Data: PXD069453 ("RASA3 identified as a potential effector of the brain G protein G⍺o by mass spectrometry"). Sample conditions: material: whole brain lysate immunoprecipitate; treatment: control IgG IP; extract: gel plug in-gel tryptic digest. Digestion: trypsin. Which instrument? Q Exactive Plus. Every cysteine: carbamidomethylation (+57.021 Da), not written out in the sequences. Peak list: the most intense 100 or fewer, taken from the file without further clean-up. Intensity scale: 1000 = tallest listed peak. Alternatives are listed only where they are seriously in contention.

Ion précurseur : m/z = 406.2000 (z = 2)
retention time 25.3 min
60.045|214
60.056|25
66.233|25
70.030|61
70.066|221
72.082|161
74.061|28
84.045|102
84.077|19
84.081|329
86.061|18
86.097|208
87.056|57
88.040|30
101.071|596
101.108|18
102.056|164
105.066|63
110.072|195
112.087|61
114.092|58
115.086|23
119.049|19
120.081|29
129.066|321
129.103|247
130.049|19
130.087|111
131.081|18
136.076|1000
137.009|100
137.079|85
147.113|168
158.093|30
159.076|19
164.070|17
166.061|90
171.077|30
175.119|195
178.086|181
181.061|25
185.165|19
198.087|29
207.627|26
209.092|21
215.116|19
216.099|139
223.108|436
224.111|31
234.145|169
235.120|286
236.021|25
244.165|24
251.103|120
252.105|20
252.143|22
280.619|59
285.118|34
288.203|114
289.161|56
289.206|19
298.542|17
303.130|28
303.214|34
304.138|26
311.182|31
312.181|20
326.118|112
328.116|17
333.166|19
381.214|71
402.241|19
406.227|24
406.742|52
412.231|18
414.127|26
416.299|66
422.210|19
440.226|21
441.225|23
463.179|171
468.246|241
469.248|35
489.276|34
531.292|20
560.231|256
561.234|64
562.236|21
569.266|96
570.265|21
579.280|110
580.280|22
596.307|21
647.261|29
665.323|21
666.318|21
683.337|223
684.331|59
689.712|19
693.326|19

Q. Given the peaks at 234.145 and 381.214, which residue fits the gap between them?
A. Between the peaks lies a gap of 147.069, matching phenylalanine (F), for which the residue mass is 147.068.

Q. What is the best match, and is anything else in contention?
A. GASQSFSK (very strong)

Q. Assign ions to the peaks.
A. {"147.11": "y1+ +K", "234.15": "y2+ +S", "381.21": "y3+ +F", "468.25": "y4+ +S", "596.31": "y5+ +Q", "683.34": "y6+ +S", "129.07": "b2+ +GA", "216.10": "b3+ +S", "129.10": "y1-H2O+", "130.09": "y1-NH3+", "579.28": "y5-NH3+", "665.32": "y6-H2O+", "333.17": "y6-H2O++", "198.09": "b3-H2O+", "101.07": "a2+", "285.12": "internal SQS-H2O", "303.13": "internal SQS", "60.05": "Imm-S", "84.05": "Imm-Q-NH3", "84.08": "Imm-K-NH3", "101.11": "Imm-K", "120.08": "Imm-F", "469.25": "y4+ isotope", "580.28": "y5-NH3+ isotope"}

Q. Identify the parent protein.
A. Kinesin-like protein KIF21B (Kif21b, Q9QXL1), residues 904 to 911.

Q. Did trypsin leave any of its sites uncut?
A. No.